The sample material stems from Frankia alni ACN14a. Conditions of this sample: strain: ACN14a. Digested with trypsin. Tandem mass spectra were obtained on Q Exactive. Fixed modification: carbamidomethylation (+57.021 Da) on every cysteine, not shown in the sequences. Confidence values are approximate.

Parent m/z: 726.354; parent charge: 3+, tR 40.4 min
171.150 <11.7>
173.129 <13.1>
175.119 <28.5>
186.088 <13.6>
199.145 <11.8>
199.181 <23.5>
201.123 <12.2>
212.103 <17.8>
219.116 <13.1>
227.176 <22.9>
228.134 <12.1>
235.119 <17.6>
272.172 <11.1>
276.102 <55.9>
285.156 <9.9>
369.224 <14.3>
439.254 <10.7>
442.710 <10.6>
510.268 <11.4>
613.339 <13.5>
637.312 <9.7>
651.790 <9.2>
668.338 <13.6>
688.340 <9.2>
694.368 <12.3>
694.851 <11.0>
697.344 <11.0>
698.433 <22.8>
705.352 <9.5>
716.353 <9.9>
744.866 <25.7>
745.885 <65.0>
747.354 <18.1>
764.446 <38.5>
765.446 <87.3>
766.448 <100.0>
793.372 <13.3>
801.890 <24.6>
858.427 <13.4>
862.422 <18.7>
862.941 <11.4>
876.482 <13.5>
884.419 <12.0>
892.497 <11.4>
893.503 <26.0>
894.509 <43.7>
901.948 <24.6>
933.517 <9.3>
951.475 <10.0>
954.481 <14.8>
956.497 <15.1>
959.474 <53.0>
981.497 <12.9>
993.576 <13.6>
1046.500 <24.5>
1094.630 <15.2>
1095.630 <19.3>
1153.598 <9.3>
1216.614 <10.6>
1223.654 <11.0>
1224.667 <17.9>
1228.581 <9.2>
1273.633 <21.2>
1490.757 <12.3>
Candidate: AGM(+15.99)VSLNGGTGGLSPHGPFGGYK [secure, 99%]
PTMs: oxidation on M3
Formula: C95H145N27O30S
Theoretical neutral mass: 2176.0371 Da
Bond coverage: 12 of 22
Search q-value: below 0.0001
Protein match: Aldehyde dehydrogenase (FRAAL4196, Q0RI34)
Protein positions: 438-460
Protein's organism: Frankia alni
Measured neutral mass: 2176.040 Da
Residues whose order the peaks leave open: A1-M3, G9-T10, G12-L13, H16-G17, P18-K23
What each peak is:
668.338 → y6
862.422 → y8
959.474 → y9
1046.500 → y10
1216.614 → y12
1273.633 → y13
637.312 → y13(2+)
716.353 → y15(2+)
744.866 → y16(2+)
801.890 → y17(2+)
858.427 → y18(2+)
901.948 → y19(2+)
951.475 → y20(2+)
276.102 → b3
793.372 → y17-17(2+)
212.103 → b3-64
228.134 → int GGL
285.156 → int LNG